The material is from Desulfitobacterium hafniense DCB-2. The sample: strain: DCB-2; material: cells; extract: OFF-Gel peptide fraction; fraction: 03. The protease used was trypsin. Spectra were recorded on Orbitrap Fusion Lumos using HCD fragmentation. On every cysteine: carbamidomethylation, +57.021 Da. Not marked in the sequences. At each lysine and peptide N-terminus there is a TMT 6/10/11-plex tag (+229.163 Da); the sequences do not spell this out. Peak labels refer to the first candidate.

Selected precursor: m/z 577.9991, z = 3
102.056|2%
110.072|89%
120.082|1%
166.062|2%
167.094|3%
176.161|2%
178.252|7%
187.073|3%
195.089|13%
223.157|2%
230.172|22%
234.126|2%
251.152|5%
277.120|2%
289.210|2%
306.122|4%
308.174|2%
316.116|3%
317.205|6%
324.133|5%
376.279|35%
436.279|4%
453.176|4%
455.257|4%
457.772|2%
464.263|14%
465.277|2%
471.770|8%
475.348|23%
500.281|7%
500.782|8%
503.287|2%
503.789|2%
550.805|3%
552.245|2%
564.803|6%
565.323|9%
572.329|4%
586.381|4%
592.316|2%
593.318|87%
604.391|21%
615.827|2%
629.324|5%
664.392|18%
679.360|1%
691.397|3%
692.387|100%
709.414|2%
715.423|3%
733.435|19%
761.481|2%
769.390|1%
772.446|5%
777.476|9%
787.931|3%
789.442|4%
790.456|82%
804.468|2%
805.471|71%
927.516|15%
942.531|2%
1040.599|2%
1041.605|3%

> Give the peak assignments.
376.279,y1 +K
475.348,y2 +V
604.391,y3 +E
733.435,y4 +E
790.456,y5 +G
927.516,y6 +H
464.263,y6++
1040.599,y7 +L
317.205,b1 +S
593.318,b3 +FE
692.387,b4 +V
805.471,b5 +L
942.531,b6 +H
471.770,b6++
500.281,b7++ +G
564.803,b8++ +E
629.324,b9++ +E
586.381,y3-H2O
715.423,y4-H2O
772.446,y5-H2O
455.257,y6-H2O++
289.210,a1
436.279,a2
565.323,a3
664.392,a4
777.476,a5
572.329,precursor-NH3+++
167.094,int(HG-CO)
187.073,int(GE)
195.089,int(HG)
223.157,int(LH-CO)
251.152,int(LH)
277.120,int(FE)
306.122,int(HGE-H2O)
308.174,int(LHG)
316.116,int(GEE)
324.133,int(HGE)
453.176,int(HGEE)
102.056,imm. E
110.072,imm. H
120.082,imm. F
230.172,whole tag

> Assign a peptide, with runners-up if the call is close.
SFEVLHGEEVK (0.99)

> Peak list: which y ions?
y1, y2, y3, y4, y5, y6 and y7.